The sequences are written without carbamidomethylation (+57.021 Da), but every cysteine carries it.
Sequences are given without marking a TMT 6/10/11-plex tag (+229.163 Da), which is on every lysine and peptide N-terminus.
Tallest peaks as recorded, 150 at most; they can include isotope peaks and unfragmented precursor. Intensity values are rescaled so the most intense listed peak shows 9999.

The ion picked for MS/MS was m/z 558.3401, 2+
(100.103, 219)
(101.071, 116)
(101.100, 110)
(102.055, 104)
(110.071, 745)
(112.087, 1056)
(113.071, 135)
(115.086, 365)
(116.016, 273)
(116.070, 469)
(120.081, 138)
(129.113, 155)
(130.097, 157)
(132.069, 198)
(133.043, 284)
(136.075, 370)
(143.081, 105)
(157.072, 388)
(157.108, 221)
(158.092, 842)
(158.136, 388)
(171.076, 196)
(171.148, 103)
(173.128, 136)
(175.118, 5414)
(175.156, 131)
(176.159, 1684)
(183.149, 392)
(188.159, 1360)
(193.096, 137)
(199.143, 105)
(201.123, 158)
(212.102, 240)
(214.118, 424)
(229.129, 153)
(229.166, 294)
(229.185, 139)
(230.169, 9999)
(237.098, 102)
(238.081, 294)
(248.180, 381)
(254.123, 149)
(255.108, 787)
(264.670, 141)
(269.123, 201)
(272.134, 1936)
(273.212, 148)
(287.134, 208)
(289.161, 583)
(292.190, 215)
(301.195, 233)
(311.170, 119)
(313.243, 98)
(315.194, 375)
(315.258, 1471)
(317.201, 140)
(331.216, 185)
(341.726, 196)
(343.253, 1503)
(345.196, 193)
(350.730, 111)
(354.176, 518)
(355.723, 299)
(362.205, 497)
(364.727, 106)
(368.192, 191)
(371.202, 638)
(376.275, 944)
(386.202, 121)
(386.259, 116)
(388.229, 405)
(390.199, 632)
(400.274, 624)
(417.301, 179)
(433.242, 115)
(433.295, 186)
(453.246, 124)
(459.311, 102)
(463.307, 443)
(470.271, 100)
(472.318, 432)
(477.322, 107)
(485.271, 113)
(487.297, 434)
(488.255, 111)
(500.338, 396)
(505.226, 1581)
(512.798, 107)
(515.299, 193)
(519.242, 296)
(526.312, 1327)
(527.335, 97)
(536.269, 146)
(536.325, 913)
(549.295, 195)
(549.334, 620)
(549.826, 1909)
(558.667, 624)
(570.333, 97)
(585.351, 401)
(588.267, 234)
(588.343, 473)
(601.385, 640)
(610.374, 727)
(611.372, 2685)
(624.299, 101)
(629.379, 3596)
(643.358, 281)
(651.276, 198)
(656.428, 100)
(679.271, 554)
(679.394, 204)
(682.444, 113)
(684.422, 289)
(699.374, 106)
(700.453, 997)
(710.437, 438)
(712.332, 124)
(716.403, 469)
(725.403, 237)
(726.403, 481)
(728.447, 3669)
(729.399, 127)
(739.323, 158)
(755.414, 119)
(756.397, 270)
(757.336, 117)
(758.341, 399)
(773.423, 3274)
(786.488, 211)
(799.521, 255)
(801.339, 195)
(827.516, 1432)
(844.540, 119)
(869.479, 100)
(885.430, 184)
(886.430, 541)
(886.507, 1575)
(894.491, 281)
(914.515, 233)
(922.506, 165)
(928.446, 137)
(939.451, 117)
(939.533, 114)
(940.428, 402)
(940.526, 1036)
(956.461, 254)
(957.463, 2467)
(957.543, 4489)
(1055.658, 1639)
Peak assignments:
y1 +R: 175.12
y2 +N: 289.16
y3 +V: 388.23
y4 +V: 487.30
y5 +T: 588.34
y6 +Q: 716.40
y7 +G: 773.42
b1 +L: 343.25
b2 +G: 400.27
b4 +QT: 629.38
b5 +V: 728.45
b6 +V: 827.52
y1-H2O: 157.11
y1-NH3: 158.09
y2-NH3: 272.13
y3-NH3: 371.20
y4-NH3: 470.27
y5-H2O: 570.33
y6-NH3: 699.37
y7-H2O: 755.41
y7-NH3: 756.40
b4-H2O: 611.37
b5-H2O: 710.44
a1: 315.26
a3: 500.34
a4: 601.39
a5: 700.45
a6: 799.52
parent-H2O²⁺: 549.33
parent-NH3²⁺: 549.83
internal-GQT-H2O: 269.12
internal-GQT: 287.13
internal-GQTV: 386.20
immonium Q: 101.07
immonium R-NH3: 112.09
immonium R: 129.11
cleaved tag: 230.17
Proposed peptide: LGQTVVNR (almost certain)
Molecular formula: C45[13C]4H87N14[15N]O14; Error: -0.4 ppm; Bond coverage: 7 of 7; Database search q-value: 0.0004; From protein: Coiled-coil domain-containing protein 105 (NEMVEDRAFT_v1g195162, A7T0F2); Species: Nematostella vectensis; Residues whose order the peaks leave open: none

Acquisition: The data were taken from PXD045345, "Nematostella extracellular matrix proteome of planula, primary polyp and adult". Sampled organism(s): Nematostella vectensis. The sample: material: decellularized mesoglea (extracellular matrix). Cleavage enzyme: trypsin. Source instrument: Q Exactive.